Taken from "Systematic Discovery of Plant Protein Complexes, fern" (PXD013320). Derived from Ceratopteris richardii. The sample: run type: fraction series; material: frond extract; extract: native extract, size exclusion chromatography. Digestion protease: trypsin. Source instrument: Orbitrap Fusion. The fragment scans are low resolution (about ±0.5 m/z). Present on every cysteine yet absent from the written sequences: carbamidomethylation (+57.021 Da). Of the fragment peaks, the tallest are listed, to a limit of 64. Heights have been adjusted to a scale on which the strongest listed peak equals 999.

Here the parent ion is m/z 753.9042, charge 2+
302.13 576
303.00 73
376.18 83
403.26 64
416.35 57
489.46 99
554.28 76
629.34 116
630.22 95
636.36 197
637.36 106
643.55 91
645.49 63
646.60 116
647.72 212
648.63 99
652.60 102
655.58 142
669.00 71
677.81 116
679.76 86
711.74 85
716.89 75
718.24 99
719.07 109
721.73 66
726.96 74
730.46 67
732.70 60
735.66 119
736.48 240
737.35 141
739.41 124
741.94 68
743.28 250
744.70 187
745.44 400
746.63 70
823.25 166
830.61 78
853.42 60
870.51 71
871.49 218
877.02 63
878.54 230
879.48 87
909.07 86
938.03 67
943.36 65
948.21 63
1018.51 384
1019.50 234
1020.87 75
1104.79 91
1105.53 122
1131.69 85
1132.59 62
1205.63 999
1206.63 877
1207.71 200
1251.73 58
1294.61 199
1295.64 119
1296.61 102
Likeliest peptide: IVYIFKNPETPW, 99%
Chemical formula: C75H107N15O18 | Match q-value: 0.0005 | Measured neutral mass: 1505.794 Da | Residues whose order the peaks leave open: I1-V2, P8-E9, P11-W12
Peaks accounted for: 302.13 [y2], 403.26 [y3], 629.34 [y5], 743.28 [y6], 871.49 [y7], 1018.51 [y8], 1131.69 [y9], 1294.61 [y10], 647.72 [y10^2], 376.18 [b3], 636.36 [b5], 878.54 [b7], 1205.63 [b10], 853.42 [y7-18], 736.48 [a6], 744.70 [p-18^2], 637.36 [b5 13C], 879.48 [b7 13C], 1019.50 [y8 13C], 1132.59 [y9 13C], 1206.63 [b10 13C], 1295.64 [y10 13C]